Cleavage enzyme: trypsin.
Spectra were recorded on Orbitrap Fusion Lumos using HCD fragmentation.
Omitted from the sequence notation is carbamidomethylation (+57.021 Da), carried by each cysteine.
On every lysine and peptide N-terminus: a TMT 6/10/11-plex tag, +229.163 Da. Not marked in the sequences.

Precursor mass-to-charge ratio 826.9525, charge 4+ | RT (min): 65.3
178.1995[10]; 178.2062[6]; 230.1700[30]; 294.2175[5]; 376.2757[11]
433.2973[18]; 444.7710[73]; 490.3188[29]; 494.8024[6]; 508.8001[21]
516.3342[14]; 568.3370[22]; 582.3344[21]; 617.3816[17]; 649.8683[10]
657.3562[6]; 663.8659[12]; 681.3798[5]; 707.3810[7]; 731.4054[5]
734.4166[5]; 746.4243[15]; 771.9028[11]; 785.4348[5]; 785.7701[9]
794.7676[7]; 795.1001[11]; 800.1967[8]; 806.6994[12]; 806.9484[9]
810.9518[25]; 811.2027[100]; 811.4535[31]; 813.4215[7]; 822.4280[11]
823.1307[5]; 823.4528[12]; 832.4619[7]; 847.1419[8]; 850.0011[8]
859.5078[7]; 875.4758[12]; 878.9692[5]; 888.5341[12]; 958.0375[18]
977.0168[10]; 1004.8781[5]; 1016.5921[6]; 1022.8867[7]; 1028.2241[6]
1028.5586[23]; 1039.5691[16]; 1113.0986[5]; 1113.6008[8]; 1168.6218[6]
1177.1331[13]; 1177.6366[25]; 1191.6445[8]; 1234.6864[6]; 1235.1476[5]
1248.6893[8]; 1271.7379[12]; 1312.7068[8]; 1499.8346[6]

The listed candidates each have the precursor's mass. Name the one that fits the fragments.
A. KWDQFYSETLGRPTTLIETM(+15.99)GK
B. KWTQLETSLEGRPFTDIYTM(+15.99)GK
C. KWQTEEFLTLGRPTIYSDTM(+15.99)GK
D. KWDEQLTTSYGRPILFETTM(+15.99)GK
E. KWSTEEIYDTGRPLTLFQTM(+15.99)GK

A: KWDQFYSETLGRPTTLIETM(+15.99)GK. Series b and y, matched ions: 21 for A, 6 for B, 7 for C, 8 for D and 7 for E.

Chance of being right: 99%
Fragment ions:
376.2757: y1
433.2973: y2
681.3798: y4
746.4243: y11^2+
294.2175: b1^2+
888.5341: b3
444.7710: b3^2+
1016.5921: b4
508.8001: b4^2+
582.3344: b5^2+
663.8659: b6^2+
707.3810: b7^2+
771.9028: b8^2+
822.4280: b9^2+
878.9692: b10^2+
657.3562: b12^3+
1191.6445: b16^2+
794.7676: b16^3+
832.4619: b17^3+
1312.7068: b18^2+
875.4758: b18^3+
516.3342: y3-64
617.3816: y4-64
859.5078: y6-64
1271.7379: y10-64
813.4215: b9-18^2+
977.0168: b12-17^2+
810.9518: precursor-64^4+
230.1700: cleaved tag
795.1001: b16^3+ M+1